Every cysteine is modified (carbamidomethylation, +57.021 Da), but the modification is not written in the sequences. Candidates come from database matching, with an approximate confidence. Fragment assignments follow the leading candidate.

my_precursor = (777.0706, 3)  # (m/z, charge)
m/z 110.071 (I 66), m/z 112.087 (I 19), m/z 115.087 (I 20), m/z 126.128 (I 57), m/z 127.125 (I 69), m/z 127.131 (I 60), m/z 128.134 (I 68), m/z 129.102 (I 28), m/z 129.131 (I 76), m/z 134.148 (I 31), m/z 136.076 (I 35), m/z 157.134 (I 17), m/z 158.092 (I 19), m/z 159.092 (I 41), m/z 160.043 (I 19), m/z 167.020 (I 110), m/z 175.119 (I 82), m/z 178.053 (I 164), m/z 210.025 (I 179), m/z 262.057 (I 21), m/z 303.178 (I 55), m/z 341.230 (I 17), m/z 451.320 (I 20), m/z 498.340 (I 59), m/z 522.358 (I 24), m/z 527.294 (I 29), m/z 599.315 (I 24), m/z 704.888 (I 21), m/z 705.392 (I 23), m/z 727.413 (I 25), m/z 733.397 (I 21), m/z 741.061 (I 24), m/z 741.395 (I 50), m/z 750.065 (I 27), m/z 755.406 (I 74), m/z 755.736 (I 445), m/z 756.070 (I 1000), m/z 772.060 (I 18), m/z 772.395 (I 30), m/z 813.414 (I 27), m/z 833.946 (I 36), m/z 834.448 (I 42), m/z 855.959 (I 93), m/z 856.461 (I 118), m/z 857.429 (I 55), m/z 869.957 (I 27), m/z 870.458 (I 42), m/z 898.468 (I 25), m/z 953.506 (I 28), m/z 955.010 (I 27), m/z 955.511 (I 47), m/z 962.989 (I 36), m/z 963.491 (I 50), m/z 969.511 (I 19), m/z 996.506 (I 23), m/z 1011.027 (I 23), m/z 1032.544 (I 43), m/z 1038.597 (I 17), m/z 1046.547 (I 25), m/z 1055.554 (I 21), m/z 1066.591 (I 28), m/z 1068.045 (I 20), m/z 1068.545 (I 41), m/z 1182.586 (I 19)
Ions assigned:
175.119 y1+
341.230 b3+
599.315 b5+
755.406 b7+
953.506 b9+
1066.591 b10+
704.888 b12++
733.397 b13++
813.414 b14++
869.957 b15++
158.092 y1-NH3+
527.294 y5-CH4SO+
857.429 y15-NH3++
834.448 b8-H2O+
157.134 a2+
727.413 a7+
1038.597 a10+
755.736 prec-CH4SO+++
112.087 imm(R-NH3)
159.092 imm(W)
705.392 b12++ M+1
756.070 prec-CH4SO+++ M+1
870.458 b15++ M+1
Interpretation: IAREEGVPTLWRGCIPTM[+15.9949]AR
Probability: 0.90
Formula: C100H165N31O29S2 | Theoretical neutral mass: 2328.1831 Da | Precursor mass error: +3.0 ppm | Backbone bonds with an ion: 10 of 19 | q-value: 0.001 | Protein: Mitochondrial 2-oxoglutarate/malate carrier protein (Slc25a11, Q9CR62) | Protein positions: 171-190 | Protein's organism: Mus musculus | Observed mass: 2328.190 Da | Stretches of unproven order: I1-R3, G6-V7, P8-T9, W11-R12, P16-A19

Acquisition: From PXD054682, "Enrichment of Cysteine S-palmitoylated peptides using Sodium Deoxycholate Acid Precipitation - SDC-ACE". The study's record names Acyrthosiphon pisum and Mus musculus. Experimental condition: material: tissue membrane protein fraction (pooled TMT mix of six tissues); tmt channels: kidney, heart, brain, liver, brown adipose tissue, white adipose tissue (2 replicates each), tissue mixture; extract: SDC-ACE enriched de-palmitoylated peptides; method: TMTpro labelling, high pH RP fractionation, Orbitrap Exploris 480, HCD; fraction: high pH fraction 02. Protease: trypsin. Precursor fragmentation: HCD.